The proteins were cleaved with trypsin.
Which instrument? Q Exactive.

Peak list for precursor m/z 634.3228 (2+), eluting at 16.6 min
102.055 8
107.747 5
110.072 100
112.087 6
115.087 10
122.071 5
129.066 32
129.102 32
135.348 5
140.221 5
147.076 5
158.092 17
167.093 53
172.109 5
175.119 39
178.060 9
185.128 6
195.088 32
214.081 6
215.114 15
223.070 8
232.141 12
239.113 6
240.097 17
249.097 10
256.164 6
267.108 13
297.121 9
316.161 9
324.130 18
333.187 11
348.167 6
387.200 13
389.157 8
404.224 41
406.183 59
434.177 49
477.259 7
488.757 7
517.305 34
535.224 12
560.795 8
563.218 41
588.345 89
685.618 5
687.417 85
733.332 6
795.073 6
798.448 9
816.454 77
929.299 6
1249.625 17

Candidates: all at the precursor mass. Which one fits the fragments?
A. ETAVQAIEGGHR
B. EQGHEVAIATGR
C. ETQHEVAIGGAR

Option: B; peptide: EQGHEVAIATGR.

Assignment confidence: 0.99
Peaks accounted for:
m/z 102.055: a1
m/z 110.072: imm H
m/z 112.087: imm R-NH3
m/z 158.092: y1-NH3
m/z 167.093: int. GH-CO
m/z 175.119: y1
m/z 185.128: int. AI
m/z 195.088: int. GH
m/z 215.114: y2-NH3
m/z 232.141: y2
m/z 239.113: int. HE-CO
m/z 240.097: b2-H2O
m/z 249.097: int. HE-H2O
m/z 256.164: int. AIA
m/z 267.108: int. HE
m/z 297.121: b3-H2O
m/z 316.161: y3-NH3
m/z 324.130: int. GHE
m/z 333.187: y3
m/z 387.200: y4-NH3
m/z 404.224: y4
m/z 434.177: b4-H2O
m/z 477.259: y9^2+
m/z 517.305: y5
m/z 560.795: y11-H2O^2+
m/z 563.218: b5-H2O
m/z 588.345: y6
m/z 687.417: y7
m/z 733.332: b7-H2O
m/z 798.448: y8-H2O
m/z 816.454: y8